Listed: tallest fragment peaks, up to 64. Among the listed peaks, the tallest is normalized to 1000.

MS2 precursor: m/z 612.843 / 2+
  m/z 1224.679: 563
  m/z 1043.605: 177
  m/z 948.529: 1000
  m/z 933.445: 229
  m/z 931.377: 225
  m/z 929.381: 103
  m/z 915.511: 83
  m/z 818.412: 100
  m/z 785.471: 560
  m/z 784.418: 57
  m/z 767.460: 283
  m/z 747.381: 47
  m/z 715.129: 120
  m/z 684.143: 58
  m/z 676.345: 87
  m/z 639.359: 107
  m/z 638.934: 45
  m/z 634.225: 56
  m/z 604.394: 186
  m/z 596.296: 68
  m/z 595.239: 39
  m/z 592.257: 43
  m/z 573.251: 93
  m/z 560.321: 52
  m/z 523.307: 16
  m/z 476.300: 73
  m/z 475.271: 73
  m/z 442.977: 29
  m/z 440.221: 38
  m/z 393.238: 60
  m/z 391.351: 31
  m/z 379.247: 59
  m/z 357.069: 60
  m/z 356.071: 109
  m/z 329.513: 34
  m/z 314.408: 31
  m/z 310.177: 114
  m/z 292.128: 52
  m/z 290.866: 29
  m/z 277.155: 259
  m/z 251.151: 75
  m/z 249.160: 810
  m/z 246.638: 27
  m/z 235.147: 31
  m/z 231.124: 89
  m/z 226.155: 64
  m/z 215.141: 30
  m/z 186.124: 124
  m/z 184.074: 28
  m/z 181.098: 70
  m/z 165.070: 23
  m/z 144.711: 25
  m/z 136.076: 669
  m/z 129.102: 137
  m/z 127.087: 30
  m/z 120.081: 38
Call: YIYPKHLKY
Match confidence: 0.99
Runners-up: none
PTMs: none; Formula: C62H89N13O13; Theoretical neutral mass: 1223.6703 Da; Backbone bonds with an ion: 5 of 8; Source protein: Dedicator of cytokinesis protein 10 (DOCK10, Q96BY6); Taxon: Homo sapiens; Order not shown by the fragments: Y1-I2, P4-K5, H6-L7
Peak annotations: y2 +KY 310.18, y4 +HL 560.32, y6 +PK 785.47, y6^2+ 393.24, y7 +Y 948.53, b2 +YI 277.16, b3 +Y 440.22, b7 915.51, b8 +K 1043.61, b6-H2O 784.42, a2 249.16, precursor 1224.68, internal PK 226.16, internal HL 251.15, internal KHL 379.25, internal PKHL 476.30, internal PKHLK 604.39, Y immonium 136.08

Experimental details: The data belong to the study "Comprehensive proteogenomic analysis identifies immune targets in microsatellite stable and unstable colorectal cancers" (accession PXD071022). Origin (species): Homo sapiens. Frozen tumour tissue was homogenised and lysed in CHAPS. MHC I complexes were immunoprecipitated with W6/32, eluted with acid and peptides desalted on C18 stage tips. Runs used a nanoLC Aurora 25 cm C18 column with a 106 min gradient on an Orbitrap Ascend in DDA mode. Sample conditions: material: primary tumor tissue (colon); clinical group: mucinous adenocarcinoma; extract: HLA class I peptides (W6/32 immunoprecipitation). Sample preparation did not include digestion with a protease. Instrument used: Orbitrap Ascend.